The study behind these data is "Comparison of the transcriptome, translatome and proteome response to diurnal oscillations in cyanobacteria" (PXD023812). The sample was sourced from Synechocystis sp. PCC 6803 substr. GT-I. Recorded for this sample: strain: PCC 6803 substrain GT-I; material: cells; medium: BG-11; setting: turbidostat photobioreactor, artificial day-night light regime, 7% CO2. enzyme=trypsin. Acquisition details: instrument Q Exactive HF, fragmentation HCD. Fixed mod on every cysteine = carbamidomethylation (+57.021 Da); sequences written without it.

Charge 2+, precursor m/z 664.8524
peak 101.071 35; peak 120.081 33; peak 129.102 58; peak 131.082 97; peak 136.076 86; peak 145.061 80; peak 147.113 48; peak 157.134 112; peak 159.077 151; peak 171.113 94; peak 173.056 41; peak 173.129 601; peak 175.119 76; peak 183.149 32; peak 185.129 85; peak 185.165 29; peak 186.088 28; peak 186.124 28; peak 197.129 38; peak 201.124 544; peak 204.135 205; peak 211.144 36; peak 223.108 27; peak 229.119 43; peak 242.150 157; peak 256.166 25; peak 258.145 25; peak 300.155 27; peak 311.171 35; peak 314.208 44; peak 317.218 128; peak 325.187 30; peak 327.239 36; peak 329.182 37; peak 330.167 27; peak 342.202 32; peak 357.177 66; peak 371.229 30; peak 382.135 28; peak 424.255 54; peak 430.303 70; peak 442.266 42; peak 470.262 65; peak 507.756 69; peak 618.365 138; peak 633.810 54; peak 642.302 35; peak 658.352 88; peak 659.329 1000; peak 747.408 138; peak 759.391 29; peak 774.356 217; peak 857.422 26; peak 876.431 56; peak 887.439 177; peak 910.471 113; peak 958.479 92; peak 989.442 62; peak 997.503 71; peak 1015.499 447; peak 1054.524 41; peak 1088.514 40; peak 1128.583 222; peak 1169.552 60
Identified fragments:
* 175.119 = y1
* 659.329 = y5
* 774.356 = y6
* 887.439 = y7
* 958.479 = y8
* 1015.499 = y9
* 1128.583 = y10
* 201.124 = b2
* 314.208 = b3
* 371.229 = b4
* 442.266 = b5
* 642.302 = y5-NH3
* 424.255 = b5-H2O
* 173.129 = a2
* 157.134 = int. AL-CO
* 171.113 = int. IG
* 185.129 = int. AL
* 229.119 = int. LD
* 242.150 = int. IGA
* 300.155 = int. ALD
* 357.177 = int. GALD
Match: TVIGALDPCLNR
Conf.: 0.99
Precursor mass error: -1.2 ppm; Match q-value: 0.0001; Taxon: Synechocystis sp.; Measured neutral mass: 1327.690 Da; Stretches of unproven order: T1-V2, P8-N11